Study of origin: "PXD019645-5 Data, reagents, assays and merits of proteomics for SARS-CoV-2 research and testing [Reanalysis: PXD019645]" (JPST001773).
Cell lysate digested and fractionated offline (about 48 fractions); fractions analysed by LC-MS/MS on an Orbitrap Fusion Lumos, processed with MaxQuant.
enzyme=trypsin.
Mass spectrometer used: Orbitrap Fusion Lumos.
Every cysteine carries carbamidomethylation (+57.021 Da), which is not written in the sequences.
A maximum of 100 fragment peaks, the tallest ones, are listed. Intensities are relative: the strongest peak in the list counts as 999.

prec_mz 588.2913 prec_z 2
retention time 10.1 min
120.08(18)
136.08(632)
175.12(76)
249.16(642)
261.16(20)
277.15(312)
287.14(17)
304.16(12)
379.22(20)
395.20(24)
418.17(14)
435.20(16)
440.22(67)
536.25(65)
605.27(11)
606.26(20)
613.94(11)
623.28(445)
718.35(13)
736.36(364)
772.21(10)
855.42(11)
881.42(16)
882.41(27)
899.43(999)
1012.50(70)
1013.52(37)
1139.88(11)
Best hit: YLYLSTMER (prob. 99%)
Modifications: none; Formula: C53H82N12O16S; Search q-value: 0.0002; Neutral mass: 1174.568 Da; Residues whose order the peaks leave open: none
Explained peaks:
  899.43 y7
  249.16 a2
  136.08 imm Y
  623.28 y5
  736.36 y6
  277.15 b2
  175.12 y1
  1012.50 y8
  440.22 b3
  536.25 y4
  882.41 y7-NH3
  606.26 y5-NH3
  287.14 y2-NH3
  435.20 y3
  881.42 y7-H2O
  418.17 y3-NH3
  718.35 y6-H2O
  304.16 y2
  605.27 y5-H2O